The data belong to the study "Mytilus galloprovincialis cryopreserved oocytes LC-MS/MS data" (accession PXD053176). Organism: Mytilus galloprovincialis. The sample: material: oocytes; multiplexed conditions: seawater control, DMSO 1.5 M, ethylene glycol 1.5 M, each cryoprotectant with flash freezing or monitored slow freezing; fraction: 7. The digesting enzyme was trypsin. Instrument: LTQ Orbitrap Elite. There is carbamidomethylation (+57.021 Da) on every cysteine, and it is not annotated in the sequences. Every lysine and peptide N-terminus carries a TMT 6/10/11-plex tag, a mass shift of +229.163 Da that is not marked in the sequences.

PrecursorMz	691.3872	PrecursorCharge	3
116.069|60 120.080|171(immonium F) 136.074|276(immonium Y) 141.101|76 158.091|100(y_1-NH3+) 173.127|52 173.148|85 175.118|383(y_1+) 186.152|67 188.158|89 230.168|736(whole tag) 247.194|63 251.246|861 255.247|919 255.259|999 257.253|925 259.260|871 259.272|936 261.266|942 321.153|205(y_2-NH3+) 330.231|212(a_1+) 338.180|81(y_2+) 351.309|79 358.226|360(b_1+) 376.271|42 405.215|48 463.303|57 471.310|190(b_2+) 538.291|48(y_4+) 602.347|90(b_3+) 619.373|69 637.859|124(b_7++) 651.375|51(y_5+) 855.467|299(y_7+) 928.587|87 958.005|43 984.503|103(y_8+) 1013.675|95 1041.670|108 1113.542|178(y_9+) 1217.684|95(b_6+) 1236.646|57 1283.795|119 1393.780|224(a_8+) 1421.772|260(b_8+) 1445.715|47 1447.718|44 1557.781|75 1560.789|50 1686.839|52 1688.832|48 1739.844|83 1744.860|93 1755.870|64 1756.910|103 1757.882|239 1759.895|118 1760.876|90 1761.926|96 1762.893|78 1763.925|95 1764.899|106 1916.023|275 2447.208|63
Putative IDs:
#1 QLMKEEGFLSLYR (prob. 99%)
Mods: only the fixed ones
Calculated mass: 2071.1542 Da
Error: -6.9 ppm
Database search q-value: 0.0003
Source protein: Solute carrier family 25 (Mitochondrial carnitine/acylcarnitine transporter), member 20/29 (MGAL_10B029202, A0A8B6DIR2)
Residues: 252-264
Organism: Mytilus galloprovincialis
Precursor neutral mass: 2071.140 Da
Order not shown by the fragments: S10-L11